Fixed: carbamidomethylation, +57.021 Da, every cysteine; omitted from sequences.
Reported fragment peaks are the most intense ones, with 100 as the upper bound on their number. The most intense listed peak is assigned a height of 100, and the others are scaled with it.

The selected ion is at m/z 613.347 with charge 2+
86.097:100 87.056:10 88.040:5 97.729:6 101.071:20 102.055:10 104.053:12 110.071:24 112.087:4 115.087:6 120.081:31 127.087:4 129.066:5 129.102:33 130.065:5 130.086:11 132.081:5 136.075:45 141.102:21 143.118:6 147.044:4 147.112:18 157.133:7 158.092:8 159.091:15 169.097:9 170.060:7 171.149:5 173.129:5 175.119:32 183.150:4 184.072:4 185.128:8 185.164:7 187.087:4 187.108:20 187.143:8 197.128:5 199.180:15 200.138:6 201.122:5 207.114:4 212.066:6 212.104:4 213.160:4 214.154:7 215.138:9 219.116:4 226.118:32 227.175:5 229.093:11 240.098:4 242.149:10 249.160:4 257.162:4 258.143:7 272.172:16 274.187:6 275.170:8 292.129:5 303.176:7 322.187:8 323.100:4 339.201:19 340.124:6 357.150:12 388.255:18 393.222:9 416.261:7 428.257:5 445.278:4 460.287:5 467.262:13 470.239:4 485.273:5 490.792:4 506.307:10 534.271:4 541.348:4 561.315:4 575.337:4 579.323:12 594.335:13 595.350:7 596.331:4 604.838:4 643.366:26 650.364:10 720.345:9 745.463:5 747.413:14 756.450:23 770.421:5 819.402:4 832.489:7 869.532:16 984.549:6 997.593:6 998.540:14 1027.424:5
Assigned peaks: 175.119 [y1 +R]; 322.187 [y2 +F]; 393.222 [y3 +A]; 506.307 [y4 +L]; 643.366 [y5 +H]; 756.450 [y6 +L]; 869.532 [y7 +L]; 997.593 [y8 +Q]; 229.093 [b2 +NN]; 357.150 [b3 +Q]; 470.239 [b4 +L]; 158.092 [y1-NH3]; 490.792 [y8-NH3^2]; 212.066 [b2-NH3]; 340.124 [b3-NH3]; 87.056 [a1]; 86.097 [immonium L/I]; 101.071 [immonium Q]; 110.071 [immonium H]; 112.087 [immonium R-NH3]; 120.081 [immonium F]
Candidate peptides:
* NNQLLHLAFR, 0.99
Chemical formula: C55H88N18O14
Bonds covered: 8 of 9
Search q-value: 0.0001
Species: Mus musculus
Order not fixed by the main ion series: none

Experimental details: Sample source (organism): Mus musculus. The peptides come from proteins digested with trypsin. Note that the data were acquired on Q Exactive Plus with HCD fragmentation.